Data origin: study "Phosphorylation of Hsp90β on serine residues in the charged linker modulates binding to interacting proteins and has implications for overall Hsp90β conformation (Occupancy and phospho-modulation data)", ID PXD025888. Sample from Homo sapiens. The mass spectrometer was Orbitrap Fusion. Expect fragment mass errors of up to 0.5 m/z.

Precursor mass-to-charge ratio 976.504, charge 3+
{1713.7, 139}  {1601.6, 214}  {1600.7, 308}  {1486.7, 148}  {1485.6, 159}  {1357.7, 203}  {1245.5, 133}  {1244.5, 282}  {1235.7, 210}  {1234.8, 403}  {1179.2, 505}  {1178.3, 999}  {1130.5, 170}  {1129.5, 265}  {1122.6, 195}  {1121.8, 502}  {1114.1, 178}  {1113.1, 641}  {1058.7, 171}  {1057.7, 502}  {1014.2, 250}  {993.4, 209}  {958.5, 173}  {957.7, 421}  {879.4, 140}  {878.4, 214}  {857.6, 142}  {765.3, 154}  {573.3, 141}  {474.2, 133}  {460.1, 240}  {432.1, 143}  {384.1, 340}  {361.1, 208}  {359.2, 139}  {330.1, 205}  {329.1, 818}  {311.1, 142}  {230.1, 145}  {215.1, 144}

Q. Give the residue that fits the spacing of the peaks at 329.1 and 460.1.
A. Gap of 131.0 observed, consistent with residue mass 131.0 for methionine (M).

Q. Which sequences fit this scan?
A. {"VDNMIIQSISLLDQLDK[Label:13C(6)15N(2)]DINTFSMR[Label:13C(6)15N(4)]": 0.99}

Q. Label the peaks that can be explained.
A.
- 765.3: y6
- 878.4: y7
- 993.4: y8
- 1129.5: y9
- 1244.5: y10
- 1357.7: y11
- 1485.6: y12
- 1600.7: y13
- 1713.7: y14
- 857.6: y14++
- 957.7: y16++
- 1014.2: y17++
- 1057.7: y18++
- 1121.8: y19++
- 1178.3: y20++
- 1234.8: y21++
- 215.1: b2
- 329.1: b3
- 460.1: b4
- 573.3: b5
- 311.1: b3-H2O
- 432.1: a4
- 879.4: y7 13C
- 1130.5: y9 13C
- 1245.5: y10 13C
- 1486.7: y12 13C
- 1601.6: y13 13C

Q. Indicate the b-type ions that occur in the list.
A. b2, b3, b4 and b5.

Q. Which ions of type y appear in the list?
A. y6, y7, y8, y9, y10, y11, y12, y13, y14, y16, y17, y18, y19, y20 and y21.